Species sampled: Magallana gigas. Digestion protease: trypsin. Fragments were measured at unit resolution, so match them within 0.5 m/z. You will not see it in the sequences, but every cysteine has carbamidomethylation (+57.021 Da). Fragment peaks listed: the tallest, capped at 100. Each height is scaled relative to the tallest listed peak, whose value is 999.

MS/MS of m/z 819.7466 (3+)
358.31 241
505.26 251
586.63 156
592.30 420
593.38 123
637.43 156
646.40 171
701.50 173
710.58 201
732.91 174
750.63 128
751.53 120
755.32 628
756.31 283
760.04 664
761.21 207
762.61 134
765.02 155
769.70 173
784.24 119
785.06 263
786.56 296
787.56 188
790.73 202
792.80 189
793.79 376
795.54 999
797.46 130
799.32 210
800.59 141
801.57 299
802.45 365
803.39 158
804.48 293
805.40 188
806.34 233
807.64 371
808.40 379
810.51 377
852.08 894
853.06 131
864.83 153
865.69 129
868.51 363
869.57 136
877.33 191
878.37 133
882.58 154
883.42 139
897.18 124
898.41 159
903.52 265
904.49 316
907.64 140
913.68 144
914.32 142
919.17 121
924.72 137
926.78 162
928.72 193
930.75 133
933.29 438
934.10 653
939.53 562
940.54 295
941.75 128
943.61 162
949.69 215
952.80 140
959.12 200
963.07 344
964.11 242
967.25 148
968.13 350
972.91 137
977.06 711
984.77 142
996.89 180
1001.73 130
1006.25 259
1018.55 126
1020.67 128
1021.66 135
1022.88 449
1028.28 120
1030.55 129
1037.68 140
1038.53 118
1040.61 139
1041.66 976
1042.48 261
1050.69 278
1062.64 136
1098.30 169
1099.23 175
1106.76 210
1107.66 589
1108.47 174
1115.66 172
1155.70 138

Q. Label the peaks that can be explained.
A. 358.31: y3, 505.26: y4, 592.30: y5, 755.32: y6, 868.51: y7, 939.53: y8, 1041.66: y19++, 804.48: b7, 903.52: b8, 1018.55: b9, 646.40: b12++, 710.58: b13++, 760.04: b14++, 795.54: b15++, 852.08: b16++, 977.06: b18++, 1050.69: b19++, 1107.66: b20++, 968.13: b18-H2O++, 593.38: y5 isotope, 756.31: y6 isotope, 805.40: b7 isotope, 869.57: y7 isotope, 940.54: y8 isotope

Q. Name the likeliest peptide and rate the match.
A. DPYISDIVDTATQVALYSFNPK
Reliability: secure

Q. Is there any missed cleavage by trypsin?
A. No, none.

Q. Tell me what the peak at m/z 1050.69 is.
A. The peak at m/z 1050.69 is the ion b19++, which here means the first 19 residues (DPYISDIVDTATQVALYSF), charge 2+.

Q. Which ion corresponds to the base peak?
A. The m/z 795.54 peak is b15++, meaning the first 15 residues (DPYISDIVDTATQVA), charge 2+.